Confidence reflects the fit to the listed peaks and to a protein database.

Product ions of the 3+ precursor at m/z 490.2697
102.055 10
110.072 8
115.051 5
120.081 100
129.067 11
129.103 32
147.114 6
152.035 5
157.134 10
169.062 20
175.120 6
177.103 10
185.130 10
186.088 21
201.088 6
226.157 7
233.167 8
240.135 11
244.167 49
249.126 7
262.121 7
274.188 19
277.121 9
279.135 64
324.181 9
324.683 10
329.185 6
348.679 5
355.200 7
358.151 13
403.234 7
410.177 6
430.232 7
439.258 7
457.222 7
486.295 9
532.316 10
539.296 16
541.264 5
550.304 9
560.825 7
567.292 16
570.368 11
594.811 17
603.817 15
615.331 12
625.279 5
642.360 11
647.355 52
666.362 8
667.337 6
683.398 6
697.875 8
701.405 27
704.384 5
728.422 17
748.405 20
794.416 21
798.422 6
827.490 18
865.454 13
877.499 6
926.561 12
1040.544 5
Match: GQYGHVVLEIEPK
Probability correct: 99%
Mass error: +10.3 ppm
Bond coverage: 9 of 12
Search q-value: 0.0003
Observed mass: 1467.787 Da
Order not shown by the fragments: G1-Q2, L8-E9, I10-E11
Assignments:
ion	m/z
y2	244.17
y1-18	129.10
b2	186.09
b2-17	169.06
y7	827.49
y6	728.42
internal YGH	358.15
y8	926.56
y11^2	642.36
y9^2	532.32
imm. E	102.06
y4	486.30
y12-17^2	697.88
imm. H	110.07
y2-18	226.16
y3-18	355.20
internal YGHV	457.22
y10^2	560.83
y1	147.11
b6-17	625.28
Probable co-eluting peptide: GGFEAEKTPFEVR, charge 3, m/z 489.58; its peaks: b2 115.05, y1 175.12, b3 262.12, y2 274.19, y3 403.23, y4 550.30, y5 647.36, y6 748.41

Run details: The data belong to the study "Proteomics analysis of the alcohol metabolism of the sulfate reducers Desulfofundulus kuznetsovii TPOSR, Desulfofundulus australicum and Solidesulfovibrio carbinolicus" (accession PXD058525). Conditions of this sample: material: cells; genotype: wild type; treatment: electron donor: methanol; dose: 20 mM; medium: sulfate basal medium with cobalt and vitamin B12; time: mid-exponential phase. Proteins were cut into peptides with trypsin. Instrument used: Orbitrap Exploris 480. Fragmentation used: HCD.